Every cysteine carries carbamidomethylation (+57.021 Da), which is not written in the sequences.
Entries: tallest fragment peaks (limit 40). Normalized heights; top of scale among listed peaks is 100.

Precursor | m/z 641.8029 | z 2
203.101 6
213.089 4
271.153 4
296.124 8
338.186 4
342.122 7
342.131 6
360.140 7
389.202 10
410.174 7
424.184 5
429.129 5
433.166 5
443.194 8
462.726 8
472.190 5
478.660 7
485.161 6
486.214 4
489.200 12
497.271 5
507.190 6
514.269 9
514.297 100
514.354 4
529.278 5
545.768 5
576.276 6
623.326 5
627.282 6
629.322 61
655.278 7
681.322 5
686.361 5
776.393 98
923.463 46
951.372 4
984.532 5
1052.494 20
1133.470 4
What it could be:
  ETEFFDPELR (99%)
Mass error: +2.7 ppm
Species: Caulobacter vibrioides
Observed mass: 1281.591 Da
Order not shown by the fragments: E1-T2, P7-R10
Annotated peaks: 203.101 -> a2 | 213.089 -> b2-18 | 342.131 -> b3-18 | 360.140 -> b3 | 410.174 -> int. FFD | 424.184 -> int. EFF | 489.200 -> b4-18 | 497.271 -> y4-17 | 514.297 -> y4 | 629.322 -> y5 | 776.393 -> y6 | 923.463 -> y7 | 1052.494 -> y8

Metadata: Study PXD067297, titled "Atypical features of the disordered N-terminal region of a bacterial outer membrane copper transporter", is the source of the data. The sample was taken from Caulobacter vibrioides NA1000. The proteins underwent trypsin digestion. The data come from timsTOF Pro.